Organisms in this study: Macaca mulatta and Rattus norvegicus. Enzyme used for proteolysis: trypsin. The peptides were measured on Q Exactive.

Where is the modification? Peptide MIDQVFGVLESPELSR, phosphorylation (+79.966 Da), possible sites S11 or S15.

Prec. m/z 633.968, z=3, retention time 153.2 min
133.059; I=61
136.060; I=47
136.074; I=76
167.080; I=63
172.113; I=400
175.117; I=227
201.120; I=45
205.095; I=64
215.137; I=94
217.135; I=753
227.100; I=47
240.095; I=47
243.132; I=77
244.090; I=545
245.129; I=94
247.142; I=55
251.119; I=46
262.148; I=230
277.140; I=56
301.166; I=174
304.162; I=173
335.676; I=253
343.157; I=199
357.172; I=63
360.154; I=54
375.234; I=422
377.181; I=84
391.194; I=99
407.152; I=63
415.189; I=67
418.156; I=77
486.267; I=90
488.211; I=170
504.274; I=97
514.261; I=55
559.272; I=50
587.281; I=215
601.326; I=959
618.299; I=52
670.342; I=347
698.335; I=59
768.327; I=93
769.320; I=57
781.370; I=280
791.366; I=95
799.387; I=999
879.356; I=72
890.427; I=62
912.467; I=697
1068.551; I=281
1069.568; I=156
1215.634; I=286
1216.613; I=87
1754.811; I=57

The modification is assigned to S11: MIDQVFGVLES(ph)PELSR. On the basis of y2 at 262.148, y3 at 375.234 and y5 at 601.326, the site that fits is S11, not S15.

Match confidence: confident, 99%
Fragment annotation:
* 175.117 = y1
* 262.148 = y2
* 375.234 = y3
* 504.274 = y4
* 601.326 = y5
* 301.166 = y5++
* 768.327 = y6
* 245.129 = b2
* 360.154 = b3
* 488.211 = b4
* 587.281 = b5
* 791.366 = b7
* 890.427 = b8
* 486.267 = y4-H2O
* 670.342 = y6-H3PO4
* 335.676 = y6-H3PO4++
* 799.387 = y7-H3PO4
* 879.356 = y7-H2O
* 912.467 = y8-H3PO4
* 1068.551 = y10-H3PO4
* 1215.634 = y11-H3PO4
* 698.335 = y12-NH3++
* 217.135 = a2
* 201.120 = int(LS)
* 205.095 = int(FG)
* 215.137 = int(LE-CO)
* 227.100 = int(PE)
* 243.132 = int(LE)
* 244.090 = int(DQ)
* 247.142 = int(VF)
* 304.162 = int(VFG)
* 343.157 = int(DQV)
* 357.172 = int(IDQ)